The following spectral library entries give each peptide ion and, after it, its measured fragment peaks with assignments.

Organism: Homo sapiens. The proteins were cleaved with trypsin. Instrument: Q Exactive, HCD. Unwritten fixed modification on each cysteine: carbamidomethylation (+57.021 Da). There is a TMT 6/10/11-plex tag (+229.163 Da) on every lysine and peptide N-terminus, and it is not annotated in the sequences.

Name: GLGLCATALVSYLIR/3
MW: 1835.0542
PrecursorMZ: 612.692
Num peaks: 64
120.08 7
133.04 33 imm C(cam)
136.08 12 imm Y
155.08 9 int. AT-H2O
157.13 4
158.09 6 y1-NH3
173.09 6 int. AT
175.12 31 y1
185.16 7 int. LV-CO
199.18 5
213.16 5 int. LV
223.11 7 int. SY-CO
230.17 6 whole tag
251.10 11 int. SY
263.14 11
271.18 11 y2-NH3
284.14 7
285.69 8
287.19 6 b1
288.20 9 y2
294.21 9
312.13 6
315.11 30 int. CAT-H2O
320.20 16
332.16 7 int. VSY-H2O
333.12 4 int. CAT
350.17 5 int. VSY
355.07 5
355.72 9
357.07 5
364.19 10 int. SYL
365.71 13
372.28 6 a2
384.26 5 y3-NH3
400.28 12 b2
401.29 9 y3
428.75 4
442.75 24
451.75 9
457.30 70 b3
464.27 20
478.26 9
542.39 24 a4
564.35 18 y4
569.38 4
570.38 100 b4
639.40 37
651.38 64 y5
702.42 11 a5
715.38 9
730.41 43 b5
750.45 57 y6
773.45 7 a6
801.45 20 b6
858.47 5
862.45 8
863.53 45 y7
884.49 15 b7-H2O
902.50 11 b7
934.57 26 y8
955.52 5 b8-H2O
973.53 16 b8
1035.62 11 y9
1106.66 8 y10
Probability correct: 99%

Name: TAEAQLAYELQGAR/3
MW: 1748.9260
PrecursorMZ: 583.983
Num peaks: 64
120.08 10
136.08 38 imm Y
158.09 8 y1-NH3
175.12 21 y1
176.16 3
188.16 4
197.13 6
200.10 5 int. AQ
207.11 9 int. AY-CO
230.17 38 whole tag
235.11 7 int. AY
242.15 5 int. QL
244.09 3
248.18 39
265.12 9 int. YE-CO
286.15 5 y3-NH3
293.11 13 int. YE
293.18 3
301.67 9
303.18 14 y3
303.22 3 a1
319.69 4
331.22 11 b1
333.69 11
364.15 5 int. AYE
365.24 5
365.70 4
369.21 4
374.26 3 a2
376.28 34
397.18 4
402.26 18 b2
414.21 7 y4-NH3
416.23 9
422.24 4
431.24 12 y4
473.33 5
489.36 13
501.29 14
503.30 9 a3
527.29 3 y5-NH3
529.32 12
531.30 83 b3
544.32 34 y5
574.34 6 a4
586.38 3
591.37 4
602.33 50 b4
614.37 8
619.36 18
655.35 3 y6-H2O
673.36 24 y6
702.40 19 a5
705.44 3
729.40 17
730.39 100 b5
792.47 7
798.46 3
836.43 46 y7
843.48 13 b6
857.46 9
907.46 29 y8
914.52 9 b7
1020.55 10 y9
Probability correct: 99%

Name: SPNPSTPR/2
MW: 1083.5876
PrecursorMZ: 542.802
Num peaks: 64
140.08 8
158.09 12 y1-NH3
167.08 16 int. PS-H2O
173.15 9
175.12 34 y1
175.16 4
185.09 3 int. PS
186.15 5
188.16 5
193.63 5
212.10 14 int. PN
212.14 4
230.17 100 whole tag
248.18 23
250.12 3
255.14 59 y2-NH3
264.65 3
268.13 4
272.17 27 y2
273.21 5
287.19 4
289.21 45 a1
317.20 58 b1
338.18 4
339.18 14
347.69 4
356.19 5 y3-NH3
373.22 4 y3
376.28 4
384.24 3
402.22 4
416.18 4
473.29 3
479.29 33
500.30 10 a3
510.29 8 b3-H2O
510.79 9
511.29 13
520.79 23
528.30 72 b3
533.79 9 p-H2O^2
534.29 9 p-H2O^2 iso1
540.28 5 y5-NH3
557.30 26 y5
654.32 4 y6-NH3
671.35 5 y6
694.37 5 b5-H2O
712.38 19 b5
724.38 14
751.37 4 y7-NH3
768.40 67 y7
785.44 13 a6
802.46 3
813.43 11 b6
855.43 17
883.44 3
884.44 3
885.46 3
886.45 13
912.46 11
926.47 10
927.47 34
928.47 37
930.48 66
Probability correct: 99%

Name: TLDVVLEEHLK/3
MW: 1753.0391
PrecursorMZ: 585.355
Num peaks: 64
120.08 5
136.08 10
175.12 5
178.13 2
215.14 4 int. LE-CO
221.10 7
223.16 8 int. HL-CO
229.10 5
230.17 37 whole tag
239.11 2 int. EH-CO
243.13 5 int. LE
248.18 11
249.10 10 int. EH-H2O
251.15 7 int. HL
259.09 3 int. EE
267.11 7 int. EH
303.22 3 a1
313.71 27 y3^2
331.22 10 b1
331.25 2
365.24 4
369.23 5 y4-H2O^2
375.27 4
376.28 83 y1
378.14 5 int. EEH-H2O
378.23 3 y4^2
396.15 2 int. EEH
433.75 3 y5-H2O^2
444.30 8 b2
447.31 3
473.33 11
487.34 3
488.36 5
489.36 79 y2
499.30 5 y6^2
509.24 3 int. LEEH
529.32 3
558.33 4
559.33 100 b3
574.35 3
602.35 3
626.42 28 y3
630.40 6 a4
633.35 3 b9^2
649.32 4
657.40 3
658.40 91 b4
673.37 4
674.38 4
729.47 7 a5
737.45 5 y4-H2O
755.46 10 y4
757.47 78 b5
786.45 3
787.46 4
798.96 3
842.55 2 a6
866.49 5 y5-H2O
870.55 22 b6
884.50 11 y5
997.59 8 y6
999.59 20 b7
1096.66 2 y7
1128.64 11 b8
Probability correct: 99%

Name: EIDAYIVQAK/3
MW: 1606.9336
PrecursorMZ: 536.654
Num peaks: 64
120.08 5
136.08 97 imm Y
149.04 4
158.09 5
167.06 13
175.12 38
229.12 6
230.17 38 whole tag
239.09 4
248.18 8
251.15 8
252.15 7
265.12 6
295.15 16
299.06 56
299.14 11
312.18 15
330.23 11
343.25 5
344.98 9
358.23 49
359.03 6
376.28 53 y1
377.21 5
408.23 4
414.21 5
415.04 10
425.26 21
429.30 11 y2-H2O
447.31 15 y2
457.30 55
489.36 33
540.27 9
547.31 10
558.34 6 y3-NH3
570.38 15
575.37 13 y3
587.32 22 b3
587.41 5
588.32 38
600.39 6
604.33 4
611.31 8
618.40 14
620.36 4
630.34 9
648.36 14
658.36 25 b4
674.44 7 y4
685.41 100
694.34 6
712.35 15
751.39 45
756.45 45
761.44 5
781.47 7
793.43 5 a5
807.43 5
821.43 24 b5
825.44 5
834.46 4
850.46 7
855.51 13
934.51 6 b6
Probability correct: 90%